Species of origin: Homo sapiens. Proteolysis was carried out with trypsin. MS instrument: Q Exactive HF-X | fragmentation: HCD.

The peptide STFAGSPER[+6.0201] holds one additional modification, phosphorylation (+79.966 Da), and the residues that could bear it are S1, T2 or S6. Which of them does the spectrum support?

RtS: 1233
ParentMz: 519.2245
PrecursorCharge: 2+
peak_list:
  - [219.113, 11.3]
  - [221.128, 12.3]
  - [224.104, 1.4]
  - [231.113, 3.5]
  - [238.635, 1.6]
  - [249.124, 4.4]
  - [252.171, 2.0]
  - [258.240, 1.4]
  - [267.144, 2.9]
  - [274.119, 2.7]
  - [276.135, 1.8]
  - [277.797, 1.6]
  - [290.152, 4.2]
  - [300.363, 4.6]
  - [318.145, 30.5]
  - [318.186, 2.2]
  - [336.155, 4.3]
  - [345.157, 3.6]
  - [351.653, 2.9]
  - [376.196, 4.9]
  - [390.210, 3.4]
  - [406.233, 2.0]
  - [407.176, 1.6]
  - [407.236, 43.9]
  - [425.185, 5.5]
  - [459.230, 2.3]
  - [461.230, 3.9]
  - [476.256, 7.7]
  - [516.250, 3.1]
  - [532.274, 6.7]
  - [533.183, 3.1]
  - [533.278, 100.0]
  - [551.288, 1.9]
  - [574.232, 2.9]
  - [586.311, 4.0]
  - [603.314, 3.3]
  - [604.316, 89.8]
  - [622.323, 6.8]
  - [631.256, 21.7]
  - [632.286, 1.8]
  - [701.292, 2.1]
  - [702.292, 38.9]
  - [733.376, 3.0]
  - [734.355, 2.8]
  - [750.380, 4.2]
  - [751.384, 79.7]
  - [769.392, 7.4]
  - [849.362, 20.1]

It is S6, and not T2, that fits y5 at 631.256, y6 at 702.292 and y7 at 849.362. The site that agrees with y5 at 631.256, y6 at 702.292 and y7 at 849.362 is S6 and not S1. With the modification at S6, the peptide reads STFAGS[+79.9663]PER[+6.0201].

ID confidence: 0.99
Fragment assignments: 219.113: internal FA; 221.128: internal TF-CO; 231.113: internal TF-H2O; 238.635: y4-H3PO4++; 249.124: internal TF; 267.144: y5-H3PO4++; 276.135: internal FAG; 318.145: b3-H2O; 336.155: b3; 351.653: y6++; 376.196: y7-H3PO4++; 390.210: y3-NH3; 407.236: y3; 425.185: y7++; 476.256: y4-H3PO4; 533.278: y5-H3PO4; 574.232: y4; 604.316: y6-H3PO4; 631.256: y5; 702.292: y6; 751.384: y7-H3PO4; 849.362: y7